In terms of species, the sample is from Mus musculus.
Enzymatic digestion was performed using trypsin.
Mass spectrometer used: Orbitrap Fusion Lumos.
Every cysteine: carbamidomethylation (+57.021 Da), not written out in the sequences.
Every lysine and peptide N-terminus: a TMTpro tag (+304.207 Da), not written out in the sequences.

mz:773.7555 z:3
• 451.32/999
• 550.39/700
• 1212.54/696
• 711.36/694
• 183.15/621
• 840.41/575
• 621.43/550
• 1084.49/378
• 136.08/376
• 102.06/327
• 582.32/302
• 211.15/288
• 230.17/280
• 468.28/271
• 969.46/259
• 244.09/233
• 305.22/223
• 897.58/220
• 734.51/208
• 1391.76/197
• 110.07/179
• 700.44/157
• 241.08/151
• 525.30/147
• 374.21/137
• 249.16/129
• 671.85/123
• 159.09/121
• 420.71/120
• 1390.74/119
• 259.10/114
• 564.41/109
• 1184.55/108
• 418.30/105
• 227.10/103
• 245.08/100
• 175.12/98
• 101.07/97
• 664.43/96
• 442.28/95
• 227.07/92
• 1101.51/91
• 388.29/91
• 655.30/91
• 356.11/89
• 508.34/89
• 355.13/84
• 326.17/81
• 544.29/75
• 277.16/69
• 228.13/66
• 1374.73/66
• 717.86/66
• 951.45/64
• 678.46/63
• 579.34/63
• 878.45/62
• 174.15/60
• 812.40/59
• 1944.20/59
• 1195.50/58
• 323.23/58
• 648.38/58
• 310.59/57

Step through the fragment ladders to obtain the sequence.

Precursor at m/z 773.7555 and 3+, hence neutral mass 2318.245 Da.

With water plus a proton (19.018) as the starting point, the y ladder from the C-terminus reads:
y1 451.32: +432.30 = K(+304.21)
y2 550.39: +99.07 = V
y3 621.43: +71.04 = A
y4 734.51: +113.08 = L/I
y5 897.58: +163.07 = Y
Final y -> MH+: 1421.67 = a gap that this step does not resolve

b ions: N-terminus first, starting mass one proton (1.007):
b1 468.28: +467.27 = Y with the terminal +304.21
b2 525.30: +57.02 = G
b3 582.32: +57.02 = G
b4 711.36: +129.04 = E
b5 840.41: +129.05 = E
b6 969.46: +129.05 = E
b7 1084.49: +115.03 = D
b8 1212.54: +128.05 = Q

From b 1212.54, y 897.58 and the neutral mass: 210.14 = possibly L/I + P

What the steps support is YGGEEEDQ<210.14>YLAVK; they leave the rest open. Leu and Ile weigh the same, so both are written L.

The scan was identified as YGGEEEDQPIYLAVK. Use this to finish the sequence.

210.14: PI, 210.137 by calculation
The whole peptide comes to 2318.229 Da, against 2318.245 measured.

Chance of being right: 99%
Identified fragments: y1 451.32; y2 550.39; y3 621.43; y4 734.51; y5 897.58; b1 468.28; b2 525.30; b3 582.32; b4 711.36; b5 840.41; b6 969.46; b7 1084.49; b8 1212.54; b6-H2O 951.45; b8-NH3 1195.50; a8 1184.55; PI-CO internal 183.15; PI internal 211.15; ED-H2O internal 227.07; EE-H2O internal 241.08; DQ internal 244.09; ED internal 245.08; IY-CO internal 249.16; EE internal 259.10; IY internal 277.16; PIY internal 374.21; imm Q 101.07; imm E 102.06; imm Y 136.08; intact tag 305.22